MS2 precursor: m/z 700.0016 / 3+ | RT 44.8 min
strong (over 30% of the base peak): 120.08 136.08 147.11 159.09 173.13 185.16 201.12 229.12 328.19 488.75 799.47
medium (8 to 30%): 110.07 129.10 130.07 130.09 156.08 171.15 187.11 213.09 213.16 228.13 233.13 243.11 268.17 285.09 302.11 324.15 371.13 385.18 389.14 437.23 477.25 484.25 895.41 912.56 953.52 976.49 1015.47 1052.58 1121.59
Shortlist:
- DIVVSVM(ox)SSMGEEQIC(cam)AVK, 50%
- DIVVSVMSSM(ox)GEEQIC(cam)AVK, 35%
Peak identities for the leading candidate: 129.10 -> y1-H2O+, 130.09 -> y1-NH3+, 147.11 -> y1+, 201.12 -> a2+, 229.12 -> b2+, 328.19 -> b3+, 477.25 -> y4+, 488.75 -> y8++, 976.49 -> y8+, 1015.47 -> y9-H2O+

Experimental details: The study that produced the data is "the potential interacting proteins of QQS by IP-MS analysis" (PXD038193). Source species: Arabidopsis thaliana. Sample conditions: material: anthers; time: flower stage 12-15; genotype: wild type; extract: anti-FLAG immunoprecipitation. The protease here was trypsin. Tandem mass spectra were obtained on LTQ by means of HCD fragmentation.